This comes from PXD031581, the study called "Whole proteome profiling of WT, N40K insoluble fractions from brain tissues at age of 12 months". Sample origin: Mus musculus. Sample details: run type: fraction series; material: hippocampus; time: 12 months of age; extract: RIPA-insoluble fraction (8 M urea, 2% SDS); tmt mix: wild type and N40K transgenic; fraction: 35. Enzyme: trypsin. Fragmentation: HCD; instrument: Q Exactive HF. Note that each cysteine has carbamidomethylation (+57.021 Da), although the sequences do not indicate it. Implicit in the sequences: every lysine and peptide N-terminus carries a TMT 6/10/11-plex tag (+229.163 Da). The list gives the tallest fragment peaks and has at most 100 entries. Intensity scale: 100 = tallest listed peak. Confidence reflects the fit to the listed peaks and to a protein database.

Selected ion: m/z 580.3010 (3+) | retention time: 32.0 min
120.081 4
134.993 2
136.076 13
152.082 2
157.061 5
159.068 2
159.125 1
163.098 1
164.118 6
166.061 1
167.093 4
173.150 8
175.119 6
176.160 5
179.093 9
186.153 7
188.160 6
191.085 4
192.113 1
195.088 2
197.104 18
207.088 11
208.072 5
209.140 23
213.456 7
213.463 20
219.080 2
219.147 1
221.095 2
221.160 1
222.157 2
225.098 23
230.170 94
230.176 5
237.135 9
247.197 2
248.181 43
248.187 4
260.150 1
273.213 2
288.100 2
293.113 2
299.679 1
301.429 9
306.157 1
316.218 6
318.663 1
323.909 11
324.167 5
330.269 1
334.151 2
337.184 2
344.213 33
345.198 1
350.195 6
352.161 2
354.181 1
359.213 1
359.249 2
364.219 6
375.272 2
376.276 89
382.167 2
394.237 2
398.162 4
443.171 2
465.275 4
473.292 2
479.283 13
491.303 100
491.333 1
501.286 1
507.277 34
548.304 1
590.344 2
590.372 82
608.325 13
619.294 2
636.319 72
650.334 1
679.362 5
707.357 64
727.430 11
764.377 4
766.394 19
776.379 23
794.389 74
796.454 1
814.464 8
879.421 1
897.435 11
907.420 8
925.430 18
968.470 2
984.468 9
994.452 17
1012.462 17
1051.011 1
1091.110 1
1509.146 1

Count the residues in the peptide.
The peptide has 11 residues.

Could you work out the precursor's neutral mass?
Taking the proton mass 1.00728 off the m/z and then multiplying by 3 gives 1737.881 Da.

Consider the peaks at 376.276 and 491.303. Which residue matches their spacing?
The residue matching the gap of 115.027 is aspartate (D), residue mass 115.027.

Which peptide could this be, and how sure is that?
NYEASMSHVDK (confident)

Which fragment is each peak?
136.076 -> imm Y | 191.085 -> int(SM-CO) | 197.104 -> int(SH-CO) | 207.088 -> int(SH-H2O) | 209.140 -> int(HV-CO) | 219.080 -> int(SM) | 225.098 -> int(SH) | 230.170 -> whole tag | 237.135 -> int(HV) | 293.113 -> int(YE) | 306.157 -> int(SHV-H2O) | 316.218 -> a1 | 324.167 -> int(SHV) | 344.213 -> b1 | 352.161 -> int(HVD) | 359.249 -> y1-NH3 | 364.219 -> y4^2+ | 376.276 -> y1 | 443.171 -> int(SMSH) | 473.292 -> y2-H2O | 479.283 -> a2 | 491.303 -> y2 | 507.277 -> b2 | 590.372 -> y3 | 608.325 -> a3 | 619.294 -> b3-NH3 | 636.319 -> b3 | 679.362 -> a4 | 707.357 -> b4 | 727.430 -> y4 | 766.394 -> a5 | 776.379 -> b5-H2O | 794.389 -> b5 | 796.454 -> y5-H2O | 814.464 -> y5 | 897.435 -> a6 | 907.420 -> b6-H2O | 925.430 -> b6 | 984.468 -> a7 | 994.452 -> b7-H2O | 1012.462 -> b7